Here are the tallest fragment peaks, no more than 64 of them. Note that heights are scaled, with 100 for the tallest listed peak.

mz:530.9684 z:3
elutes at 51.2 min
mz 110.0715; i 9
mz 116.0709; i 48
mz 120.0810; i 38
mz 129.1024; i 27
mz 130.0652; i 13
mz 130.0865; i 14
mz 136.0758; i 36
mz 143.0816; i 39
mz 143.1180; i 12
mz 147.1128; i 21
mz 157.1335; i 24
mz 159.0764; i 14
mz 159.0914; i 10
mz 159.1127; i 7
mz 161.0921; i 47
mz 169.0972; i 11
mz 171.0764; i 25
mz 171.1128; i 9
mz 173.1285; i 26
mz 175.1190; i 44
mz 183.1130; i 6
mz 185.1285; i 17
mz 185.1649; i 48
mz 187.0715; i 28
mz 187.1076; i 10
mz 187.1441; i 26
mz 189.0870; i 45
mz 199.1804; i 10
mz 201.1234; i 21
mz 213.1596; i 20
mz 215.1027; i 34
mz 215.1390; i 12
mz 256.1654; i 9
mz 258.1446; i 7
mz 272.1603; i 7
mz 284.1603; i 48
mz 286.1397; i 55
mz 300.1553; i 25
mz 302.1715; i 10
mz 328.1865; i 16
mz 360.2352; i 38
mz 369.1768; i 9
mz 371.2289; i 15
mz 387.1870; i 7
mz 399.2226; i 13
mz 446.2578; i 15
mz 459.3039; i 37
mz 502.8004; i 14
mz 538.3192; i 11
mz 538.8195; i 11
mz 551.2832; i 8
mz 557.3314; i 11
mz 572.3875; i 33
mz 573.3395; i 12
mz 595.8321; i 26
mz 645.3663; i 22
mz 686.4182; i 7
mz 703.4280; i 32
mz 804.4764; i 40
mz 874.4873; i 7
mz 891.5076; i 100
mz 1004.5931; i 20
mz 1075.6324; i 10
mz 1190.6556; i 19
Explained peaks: {"175.1190": "y1", "360.2352": "y3", "459.3039": "y4", "572.3875": "y5", "703.4280": "y6", "804.4764": "y7", "891.5076": "y8", "446.2578": "y8²⁺", "1004.5931": "y9", "502.8004": "y9²⁺", "1075.6324": "y10", "538.3192": "y10²⁺", "1190.6556": "y11", "595.8321": "y11²⁺", "645.3663": "y12²⁺", "189.0870": "b2", "302.1715": "b3", "874.4873": "y8-NH3", "171.0764": "b2-H2O", "284.1603": "b3-H2O", "161.0921": "a2", "157.1335": "internal AL-CO", "159.0764": "internal DA-CO", "173.1285": "internal LS-CO", "183.1130": "internal LS-H2O", "185.1285": "internal AL", "185.1649": "internal IV-CO", "187.0715": "internal DA", "187.1076": "internal VD-CO", "187.1441": "internal TI-CO", "201.1234": "internal LS", "213.1596": "internal IV", "215.1027": "internal VD", "215.1390": "internal TI", "272.1603": "internal ALS", "286.1397": "internal VDA", "300.1553": "internal DAL", "328.1865": "internal IVD", "387.1870": "internal DALS", "399.2226": "internal IVDA", "538.8195": "y10²⁺+i"}
Peptide: STIVDALSTMLVGKR
Match confidence: firm
Other contenders: none
Mods: none
Chemical formula: C68H123N19O22S
Monoisotopic mass: 1589.8811 Da
Error: +1.4 ppm
Share of listed intensity explained: 74%
Protein: Glyceraldehyde-3-phosphate dehydrogenase (gap, B6EN84)
Neutral mass: 1589.883 Da
Order taken from the database: S1-T2, G13-K14

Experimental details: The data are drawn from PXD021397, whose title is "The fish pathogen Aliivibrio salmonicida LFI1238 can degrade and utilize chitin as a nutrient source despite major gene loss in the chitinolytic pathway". The biological source of the sample is Aliivibrio salmonicida LFI1238. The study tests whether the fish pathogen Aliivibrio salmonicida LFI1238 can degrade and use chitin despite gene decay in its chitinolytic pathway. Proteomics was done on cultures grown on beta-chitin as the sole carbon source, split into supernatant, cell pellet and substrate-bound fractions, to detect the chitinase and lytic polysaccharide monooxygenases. Recorded for this sample: strain: LFI1238; medium: minimal medium with 1% beta-chitin as sole carbon source; time: mid-exponential phase. The digesting enzyme was trypsin. For these measurements the instrument was Q Exactive and fragmentation was done by HCD.